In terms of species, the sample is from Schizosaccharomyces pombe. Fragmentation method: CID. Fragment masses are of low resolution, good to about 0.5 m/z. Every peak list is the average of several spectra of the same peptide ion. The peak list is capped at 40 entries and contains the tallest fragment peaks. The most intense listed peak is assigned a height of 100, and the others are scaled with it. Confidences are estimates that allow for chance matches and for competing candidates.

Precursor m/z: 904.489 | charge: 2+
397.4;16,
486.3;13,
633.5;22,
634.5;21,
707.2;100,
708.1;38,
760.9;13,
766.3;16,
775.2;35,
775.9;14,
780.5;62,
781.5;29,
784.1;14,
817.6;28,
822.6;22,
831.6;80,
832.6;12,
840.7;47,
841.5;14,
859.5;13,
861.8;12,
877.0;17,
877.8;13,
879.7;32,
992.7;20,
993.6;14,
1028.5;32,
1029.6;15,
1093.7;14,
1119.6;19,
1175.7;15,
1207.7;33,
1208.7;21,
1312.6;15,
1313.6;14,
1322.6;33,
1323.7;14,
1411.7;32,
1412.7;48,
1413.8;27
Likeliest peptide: KIEDDNTLVFHVHLK - 99%
PTMs: none
Molecular formula: C82H130N22O24
Backbone bonds with an ion: 11 of 14
Labelled peaks: y3 397.4, b4 486.3, y5 633.5, b13 2+ or y13-H2O 2+ 775.2, y6 780.5, y6 M+1 781.5, y13 2+ 784.1, b14 2+ or y14-H2O 2+ 831.6, y14 2+ 840.7, y7 879.7, y8 992.7, y8 M+1 993.6, b9 1028.5, b9 M+1 1029.6, y9 1093.7, b10 1175.7, y10 1207.7, y10 M+1 1208.7, b11 1312.6, b11 M+1 1313.6, y11 1322.6, y11 M+1 1323.7, b12 1411.7